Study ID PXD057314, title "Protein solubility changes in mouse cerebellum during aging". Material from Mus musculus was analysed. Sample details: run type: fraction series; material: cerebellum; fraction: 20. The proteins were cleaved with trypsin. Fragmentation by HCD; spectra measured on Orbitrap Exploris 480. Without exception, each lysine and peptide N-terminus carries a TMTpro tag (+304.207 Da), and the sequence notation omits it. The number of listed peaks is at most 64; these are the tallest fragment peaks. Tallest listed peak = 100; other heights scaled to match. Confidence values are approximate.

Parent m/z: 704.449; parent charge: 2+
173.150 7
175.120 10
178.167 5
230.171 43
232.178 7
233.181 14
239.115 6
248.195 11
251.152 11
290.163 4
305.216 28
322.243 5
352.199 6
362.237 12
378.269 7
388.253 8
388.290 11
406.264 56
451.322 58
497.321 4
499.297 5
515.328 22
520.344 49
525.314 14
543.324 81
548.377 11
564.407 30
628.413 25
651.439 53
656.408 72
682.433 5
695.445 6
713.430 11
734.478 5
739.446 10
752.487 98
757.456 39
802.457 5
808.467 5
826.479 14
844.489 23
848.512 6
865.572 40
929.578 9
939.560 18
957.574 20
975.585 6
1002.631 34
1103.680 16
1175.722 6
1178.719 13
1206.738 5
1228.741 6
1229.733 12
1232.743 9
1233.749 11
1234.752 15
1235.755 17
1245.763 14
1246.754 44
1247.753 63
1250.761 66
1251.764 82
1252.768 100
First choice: THLTSLK
Assignment confidence: secure, 99%
Mods: only the fixed ones | Formula: C51[13C]14H112N12[15N]4O17 | Theoretical neutral mass: 1406.8742 Da | Explained intensity: 52% | Protein: Translin (Tsn, Q62348) | Residues: 70-76 | Organism: Mus musculus | Neutral mass: 1406.883 Da
Fragment ions: 251.15: internal HL, 305.22: whole tag, 352.20: internal HLT, 378.27: a(1), 406.26: b(1), 451.32: y(1), 515.33: a(2), 525.31: b(2)-H2O, 543.32: b(2), 564.41: y(2), 628.41: a(3), 651.44: y(3), 656.41: b(3), 695.45: prec-H2O 2+, 734.48: y(4)-H2O, 739.45: b(4)-H2O, 752.49: y(4), 757.46: b(4), 826.48: b(5)-H2O, 844.49: b(5), 865.57: y(5), 929.58: a(6), 939.56: b(6)-H2O, 957.57: b(6), 1002.63: y(6)